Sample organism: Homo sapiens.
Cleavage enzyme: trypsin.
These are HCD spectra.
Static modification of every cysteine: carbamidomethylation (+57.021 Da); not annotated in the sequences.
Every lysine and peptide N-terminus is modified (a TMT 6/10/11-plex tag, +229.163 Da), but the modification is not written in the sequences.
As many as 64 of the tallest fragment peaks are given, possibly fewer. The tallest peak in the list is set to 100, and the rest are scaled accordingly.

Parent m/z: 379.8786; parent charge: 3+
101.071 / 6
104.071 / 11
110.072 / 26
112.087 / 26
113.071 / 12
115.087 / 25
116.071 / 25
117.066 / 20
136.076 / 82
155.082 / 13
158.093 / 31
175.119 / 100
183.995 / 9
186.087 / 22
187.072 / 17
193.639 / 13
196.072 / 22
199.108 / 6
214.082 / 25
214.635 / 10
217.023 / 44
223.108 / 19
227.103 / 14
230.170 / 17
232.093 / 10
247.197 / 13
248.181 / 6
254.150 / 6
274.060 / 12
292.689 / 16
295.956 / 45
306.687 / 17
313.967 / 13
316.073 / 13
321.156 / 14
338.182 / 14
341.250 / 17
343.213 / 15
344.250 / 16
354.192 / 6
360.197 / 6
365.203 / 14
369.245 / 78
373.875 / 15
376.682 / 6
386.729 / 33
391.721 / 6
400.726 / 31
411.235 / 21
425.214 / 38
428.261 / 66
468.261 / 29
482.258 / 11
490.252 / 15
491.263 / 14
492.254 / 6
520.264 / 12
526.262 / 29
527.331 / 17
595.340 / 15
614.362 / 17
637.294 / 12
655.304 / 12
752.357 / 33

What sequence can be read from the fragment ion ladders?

The neutral mass of the precursor (m/z 379.8786, 3+) is 1136.614 Da.

Stepping through the y ions from the C-terminus, beginning from water plus a proton (19.018):
y1 175.119: +156.101 = R
y2 338.182: +163.063 = Y
y3 425.214: +87.032 = S
y4 526.262: +101.048 = T
y5 655.304: +129.042 = E
y6 752.357: +97.053 = P
What remains between the final y ion and the whole peptide (MH+)? 385.26 = R with the terminal +229.16

matched_peptide = RPETSYR; calculated_mass = 1136.614 Da.

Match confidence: 0.99
Interpreted peaks: 112.09 immonium R-NH3; 136.08 immonium Y; 158.09 y1-NH3; 175.12 y1; 193.64 b1++; 230.17 whole tag; 306.69 b3++; 321.16 y2-NH3; 338.18 y2; 373.88 precursor-H2O+++; 376.68 y6++; 391.72 b5-H2O++; 400.73 b5++; 425.21 y3; 482.26 b6++; 526.26 y4; 595.34 b3-NH3; 637.29 y5-H2O; 655.30 y5; 752.36 y6